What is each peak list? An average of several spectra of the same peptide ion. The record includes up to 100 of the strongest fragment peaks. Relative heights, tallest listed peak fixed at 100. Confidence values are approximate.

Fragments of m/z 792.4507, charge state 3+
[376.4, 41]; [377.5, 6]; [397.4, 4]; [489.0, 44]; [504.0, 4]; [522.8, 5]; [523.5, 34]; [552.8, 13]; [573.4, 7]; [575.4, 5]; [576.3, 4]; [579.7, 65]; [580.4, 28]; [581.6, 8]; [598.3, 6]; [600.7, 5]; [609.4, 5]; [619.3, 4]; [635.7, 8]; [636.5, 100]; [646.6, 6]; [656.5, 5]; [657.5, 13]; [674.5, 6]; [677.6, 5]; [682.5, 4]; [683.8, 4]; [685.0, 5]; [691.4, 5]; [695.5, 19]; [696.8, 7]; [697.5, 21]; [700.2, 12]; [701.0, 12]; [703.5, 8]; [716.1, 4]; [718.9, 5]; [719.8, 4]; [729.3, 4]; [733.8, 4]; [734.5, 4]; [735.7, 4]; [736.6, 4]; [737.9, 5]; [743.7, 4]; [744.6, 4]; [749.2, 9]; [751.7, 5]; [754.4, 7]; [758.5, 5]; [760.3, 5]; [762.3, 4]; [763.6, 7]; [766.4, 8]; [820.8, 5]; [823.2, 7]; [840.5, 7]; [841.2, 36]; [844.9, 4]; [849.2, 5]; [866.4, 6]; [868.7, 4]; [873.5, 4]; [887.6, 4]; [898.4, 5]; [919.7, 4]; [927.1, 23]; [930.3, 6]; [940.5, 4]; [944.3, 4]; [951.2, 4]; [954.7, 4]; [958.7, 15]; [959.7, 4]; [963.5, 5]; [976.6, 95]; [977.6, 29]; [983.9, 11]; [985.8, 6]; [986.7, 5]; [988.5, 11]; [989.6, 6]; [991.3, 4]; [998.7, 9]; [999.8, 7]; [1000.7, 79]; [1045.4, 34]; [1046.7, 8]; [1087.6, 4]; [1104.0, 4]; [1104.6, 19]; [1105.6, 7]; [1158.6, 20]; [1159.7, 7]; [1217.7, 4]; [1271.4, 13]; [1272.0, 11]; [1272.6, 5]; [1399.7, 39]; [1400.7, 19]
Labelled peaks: 376.4 y1, 377.5 y1 M+1, 489.0 y7 2+, 523.5 y2 or b9 2+, 552.8 y8 2+, 579.7 b10 2+, 598.3 b4, 636.5 b11 2+, 695.5 y4, 697.5 b5, 700.2 b12 2+, 749.2 b13 2+, 754.4 b6, 766.4 y5, 841.2 b15 2+, 927.1 b17 2+, 958.7 y7-H2O, 959.7 y7-H2O M+1, 976.6 y7, 977.6 y7 M+1, 988.5 b8, 989.6 b8 M+1, 1000.7 b18 2+, 1045.4 y18 2+ or b9, 1104.6 y8, 1105.6 y8 M+1, 1158.6 b10, 1159.7 b10 M+1, 1217.7 y9, 1399.7 b12, 1400.7 b12 M+1
Call: (+229.16)-GPDVVGSFGLLQPLADGFK(+229.16) - 0.99
Cleavages seen: 12 of 18

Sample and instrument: Sample organism: Zea mays. MS2 fragmentation method: CID. MS2 resolution: low (0.5 m/z tolerance).